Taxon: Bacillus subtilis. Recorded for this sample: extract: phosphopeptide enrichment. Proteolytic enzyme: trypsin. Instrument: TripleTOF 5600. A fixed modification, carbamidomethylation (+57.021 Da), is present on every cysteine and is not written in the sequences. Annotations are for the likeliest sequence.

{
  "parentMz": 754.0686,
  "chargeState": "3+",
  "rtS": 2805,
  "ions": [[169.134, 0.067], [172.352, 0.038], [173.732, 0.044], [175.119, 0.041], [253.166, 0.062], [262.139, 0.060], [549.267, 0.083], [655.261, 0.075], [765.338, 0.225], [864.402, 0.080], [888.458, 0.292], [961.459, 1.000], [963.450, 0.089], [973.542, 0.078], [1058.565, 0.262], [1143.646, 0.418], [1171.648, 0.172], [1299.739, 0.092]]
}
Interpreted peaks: {"y1": 175.119, "y5": 549.267, "y7": 765.338, "y8": 864.402, "y9": 961.459, "b8": 888.458, "b10": 1058.565, "b11": 1171.648, "b12": 1299.739, "b2-NH3": 253.166, "a11": 1143.646}
First choice: IRFPETSGIGIKPVSEEGTSR
How sure: good
Modified residues: none
Formula: C98H162N28O33
Precursor mass error: -0.9 ppm
Matched intensity: 86%
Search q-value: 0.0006
Protein's organism: Bacillus subtilis
Observed mass: 2259.184 Da